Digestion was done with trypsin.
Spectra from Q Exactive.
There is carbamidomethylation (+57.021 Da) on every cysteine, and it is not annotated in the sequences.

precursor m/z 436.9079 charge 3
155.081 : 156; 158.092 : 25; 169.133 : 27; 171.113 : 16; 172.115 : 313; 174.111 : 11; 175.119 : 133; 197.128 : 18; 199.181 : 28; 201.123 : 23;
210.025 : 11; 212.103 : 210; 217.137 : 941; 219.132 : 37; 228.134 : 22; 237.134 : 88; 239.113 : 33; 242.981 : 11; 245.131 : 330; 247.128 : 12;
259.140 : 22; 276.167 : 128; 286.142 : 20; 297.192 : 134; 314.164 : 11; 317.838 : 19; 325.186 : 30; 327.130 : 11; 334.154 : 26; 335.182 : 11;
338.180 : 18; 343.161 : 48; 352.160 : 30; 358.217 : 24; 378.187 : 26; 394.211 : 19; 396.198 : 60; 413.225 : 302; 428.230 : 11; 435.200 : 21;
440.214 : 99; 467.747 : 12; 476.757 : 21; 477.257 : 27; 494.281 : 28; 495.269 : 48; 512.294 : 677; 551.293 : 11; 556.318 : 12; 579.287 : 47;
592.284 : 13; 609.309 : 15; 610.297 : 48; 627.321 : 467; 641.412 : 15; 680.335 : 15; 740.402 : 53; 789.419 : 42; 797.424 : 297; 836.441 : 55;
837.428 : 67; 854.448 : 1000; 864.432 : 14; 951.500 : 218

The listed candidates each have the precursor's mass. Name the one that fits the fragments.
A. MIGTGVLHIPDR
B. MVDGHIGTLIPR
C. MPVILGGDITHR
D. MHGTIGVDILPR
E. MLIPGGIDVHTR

E, namely MLIPGGIDVHTR.

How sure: 99%
Annotation: 854.448: y8+, 217.137: a2+, 512.294: b5+, 627.321: y5+, 245.131: b2+, 413.225: y3+, 797.424: b8+, 951.500: y9+, 212.103: int PGG, 155.081: int PG, 175.119: y1+, 276.167: y2+, 440.214: int PGGID, 237.134: int VH, 837.428: y8-NH3+, 396.198: y3-NH3+, 836.441: y8-H2O+, 740.402: y6+, 495.269: y4-NH3+, 610.297: y5-NH3+, 343.161: int GGID, 239.113: int HT, 325.186: int IPGG, 352.160: int DVH, 494.281: b5-H2O+, 158.092: y1-NH3+, 358.217: b3+, 259.140: y2-NH3+, 228.134: int GGI, 286.142: int GID, 317.838: y9+++, 338.180: int VHT, 171.113: int GI, 609.309: y5-H2O+, 314.164: y5++